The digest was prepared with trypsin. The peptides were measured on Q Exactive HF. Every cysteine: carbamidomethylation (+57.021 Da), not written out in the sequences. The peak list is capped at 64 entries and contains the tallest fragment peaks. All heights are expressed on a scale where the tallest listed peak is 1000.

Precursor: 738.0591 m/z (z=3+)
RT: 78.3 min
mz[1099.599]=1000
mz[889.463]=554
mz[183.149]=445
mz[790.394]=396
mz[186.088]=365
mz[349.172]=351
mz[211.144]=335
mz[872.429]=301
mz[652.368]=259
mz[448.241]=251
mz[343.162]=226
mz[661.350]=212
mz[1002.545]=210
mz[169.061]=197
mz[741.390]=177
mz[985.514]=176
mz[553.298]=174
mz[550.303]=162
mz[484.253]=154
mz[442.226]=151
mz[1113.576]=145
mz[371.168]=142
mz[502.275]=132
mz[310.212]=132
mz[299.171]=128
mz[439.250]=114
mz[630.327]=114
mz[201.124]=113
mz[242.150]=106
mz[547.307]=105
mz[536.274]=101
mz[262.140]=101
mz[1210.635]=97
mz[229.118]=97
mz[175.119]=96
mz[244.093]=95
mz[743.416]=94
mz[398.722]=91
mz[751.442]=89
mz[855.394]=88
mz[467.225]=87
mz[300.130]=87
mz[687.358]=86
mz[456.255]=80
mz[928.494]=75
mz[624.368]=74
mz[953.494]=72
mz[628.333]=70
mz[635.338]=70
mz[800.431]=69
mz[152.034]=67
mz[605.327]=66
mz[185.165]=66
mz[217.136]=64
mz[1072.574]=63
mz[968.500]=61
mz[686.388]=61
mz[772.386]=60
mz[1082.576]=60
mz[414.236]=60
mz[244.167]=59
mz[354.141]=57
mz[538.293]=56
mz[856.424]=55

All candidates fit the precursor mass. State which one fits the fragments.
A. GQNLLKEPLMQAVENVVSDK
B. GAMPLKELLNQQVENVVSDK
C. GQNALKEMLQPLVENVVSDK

Which one? C, GQNALKEMLQPLVENVVSDK. b and y ions matched to peaks: 9 for A, 9 for B and 19 for C.

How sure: confident, 99%
Ions assigned: 1099.599 is y10 | 889.463 is y8 | 183.149 is internal PL-CO | 790.394 is y7 | 186.088 is b2 | 349.172 is y3 | 211.144 is internal PL | 872.429 is b8 | 652.368 is internal PLVENV | 448.241 is y4 | 343.162 is internal VEN | 661.350 is y6 | 1002.545 is y9 | 169.061 is b2-NH3 | 741.390 is b7 | 985.514 is b9 | 553.298 is internal PLVEN | 550.303 is y10 2+ | 484.253 is b5 | 1113.576 is b10 | 371.168 is b4 | 310.212 is internal PLV | 299.171 is internal NAL | 201.124 is internal VE-CO | 242.150 is internal LQ | 547.307 is y5 | 262.140 is y2 | 1210.635 is b11 | 229.118 is internal VE | 244.093 is internal EN | 467.225 is b5-NH3 | 300.130 is b3 | 456.255 is a5 | 605.327 is y11-H2O 2+ | 772.386 is y7-H2O | 1082.576 is y10-NH3 | 354.141 is b4-NH3